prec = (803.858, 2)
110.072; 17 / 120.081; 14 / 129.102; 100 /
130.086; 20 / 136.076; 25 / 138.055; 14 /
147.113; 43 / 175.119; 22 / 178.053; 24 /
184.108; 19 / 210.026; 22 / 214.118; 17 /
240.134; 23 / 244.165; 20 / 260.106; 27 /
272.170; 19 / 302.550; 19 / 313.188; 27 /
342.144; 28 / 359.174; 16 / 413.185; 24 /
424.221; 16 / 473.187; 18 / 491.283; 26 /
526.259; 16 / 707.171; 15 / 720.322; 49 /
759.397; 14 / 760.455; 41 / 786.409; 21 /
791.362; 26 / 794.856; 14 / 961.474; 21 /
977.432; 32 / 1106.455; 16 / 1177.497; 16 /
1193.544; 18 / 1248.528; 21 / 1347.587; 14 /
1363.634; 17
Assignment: QMVAAEGEAPSEEMK - 99%
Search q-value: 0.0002
Measured neutral mass: 1605.701 Da
Order not shown by the fragments: Q1-M2, G7-E8, P10-M14
Identified fragments:
| m/z | ion |
|---|---|
| 129.102 | y1-H2O |
| 130.086 | y1-NH3 |
| 147.113 | y1 |
| 260.106 | b2 |
| 342.144 | b3-NH3 |
| 359.174 | b3 |
| 413.185 | b4-NH3 |
| 720.322 | y6 |
| 791.362 | y7 |
| 794.856 | p-H2O^2 |
| 977.432 | y9 |
| 1106.455 | y10 |
| 1177.497 | y11 |
| 1248.528 | y12 |
| 1347.587 | y13 |

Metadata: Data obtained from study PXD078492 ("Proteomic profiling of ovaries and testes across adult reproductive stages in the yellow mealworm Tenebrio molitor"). The material is from Tenebrio molitor. The sample: material: ovary; time: 1 days post-eclosion. Digestion was done with trypsin. Run on Q Exactive HF, fragmented with HCD.